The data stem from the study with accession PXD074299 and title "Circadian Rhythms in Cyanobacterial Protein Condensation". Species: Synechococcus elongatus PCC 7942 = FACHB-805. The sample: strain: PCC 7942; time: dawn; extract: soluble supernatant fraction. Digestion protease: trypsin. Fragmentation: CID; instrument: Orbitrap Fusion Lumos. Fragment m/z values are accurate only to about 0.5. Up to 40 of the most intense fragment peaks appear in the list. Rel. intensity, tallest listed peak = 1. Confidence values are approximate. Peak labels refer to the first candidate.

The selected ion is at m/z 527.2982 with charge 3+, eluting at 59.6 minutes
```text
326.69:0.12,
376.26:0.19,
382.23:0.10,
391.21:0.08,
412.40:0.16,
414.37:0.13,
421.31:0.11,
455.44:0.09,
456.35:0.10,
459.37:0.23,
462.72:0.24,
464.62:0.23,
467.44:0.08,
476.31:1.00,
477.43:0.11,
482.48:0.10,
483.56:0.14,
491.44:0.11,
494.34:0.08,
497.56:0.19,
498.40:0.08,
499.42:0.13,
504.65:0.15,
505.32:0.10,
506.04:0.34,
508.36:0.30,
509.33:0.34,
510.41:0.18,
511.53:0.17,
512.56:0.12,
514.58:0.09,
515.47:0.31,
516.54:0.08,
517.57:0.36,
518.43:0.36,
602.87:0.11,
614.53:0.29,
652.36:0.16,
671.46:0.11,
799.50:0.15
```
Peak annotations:
ion	m/z
y1	376.26
y5^2	455.44
y2-18	505.32
b3	515.47
b3 13C	516.54
b9^2	602.87
y3	652.36
b5	671.46
b6	799.50
Ranked matches:
1. (+229.16)-TAIVGQEEM(+15.99)K(+229.16), probability 99%
Modifications: a TMT 6/10/11-plex tag on the N-terminus, oxidation on M9 and a TMT 6/10/11-plex tag on K10
Monoisotopic mass: 1578.8693 Da
Precursor mass error: +2.2 ppm
Intensity explained: 17%
Precursor neutral mass: 1578.873 Da